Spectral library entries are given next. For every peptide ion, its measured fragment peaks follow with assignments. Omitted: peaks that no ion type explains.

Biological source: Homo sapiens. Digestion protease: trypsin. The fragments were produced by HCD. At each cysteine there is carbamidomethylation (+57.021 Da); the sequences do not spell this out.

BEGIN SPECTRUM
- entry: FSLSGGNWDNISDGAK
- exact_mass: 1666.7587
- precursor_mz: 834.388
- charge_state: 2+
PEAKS
Peak: 1320.583 / 100.0 = y(13)
Peak: 1233.552 / 91.6 = y(12)
Peak: 129.102 / 80.4 = y(1)-H2O
Peak: 477.229 / 68.7 = y(5)
Peak: 819.379 / 62.9 = y(8)
Peak: 1005.461 / 62.3 = y(9)
Peak: 330.180 / 58.8 = b(3)-H2O
Peak: 235.107 / 54.4 = b(2)
Peak: 120.081 / 53.7 = imm. F
Peak: 275.170 / 39.7 = y(3)
Peak: 207.113 / 25.0 = a(2)
Peak: 1176.519 / 21.8 = y(11)
Peak: 704.351 / 19.4 = y(7)
Peak: 147.112 / 17.8 = y(1)
Peak: 217.099 / 14.2 = b(2)-H2O
Peak: 201.123 / 14.2 = y(2)-NH3
Peak: 1119.509 / 14.1 = y(10)
Peak: 390.200 / 13.2 = y(4)
Peak: 717.328 / 11.6 = y(14)++
END SPECTRUM
Reliability: firm

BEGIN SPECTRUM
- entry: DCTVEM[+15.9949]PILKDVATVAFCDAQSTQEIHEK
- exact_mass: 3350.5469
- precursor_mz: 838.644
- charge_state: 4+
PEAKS
Peak: 276.064 / 100.0 = b(2)
Peak: 971.473 / 97.3 = y(8)
Peak: 129.102 / 85.1 = y(1)-H2O
Peak: 413.213 / 72.2 = y(3)
Peak: 120.080 / 67.3 = imm. F
Peak: 526.296 / 45.8 = y(4)
Peak: 1445.620 / 44.9 = y(12)
Peak: 258.144 / 44.8 = y(2)-H2O
Peak: 1285.590 / 41.2 = y(11)
Peak: 147.112 / 37.8 = y(1)
Peak: 1099.531 / 35.6 = y(9)
Peak: 1592.686 / 33.8 = y(13)
Peak: 884.442 / 33.6 = y(7)
Peak: 1170.564 / 31.7 = y(10)
Peak: 371.228 / 30.5 = internal VATV
Peak: 377.112 / 30.3 = b(3)
Peak: 133.043 / 29.9 = imm. C(cam)
Peak: 1663.724 / 26.1 = y(14)
Peak: 458.170 / 26.0 = b(4)-H2O
Peak: 1082.507 / 25.2 = y(9)-NH3
Peak: 330.166 / 24.5 = internal TVE
Peak: 286.139 / 24.0 = internal DVA
Peak: 477.200 / 23.9 = internal TVEM[+15.9949]
Peak: 347.101 / 21.9 = internal CDA
Peak: 359.101 / 21.5 = b(3)-H2O
Peak: 423.132 / 20.1 = internal FCD
Peak: 866.442 / 19.9 = y(7)-H2O
Peak: 783.394 / 19.0 = y(6)
Peak: 832.369 / 17.0 = y(14)++
END SPECTRUM
Reliability: firm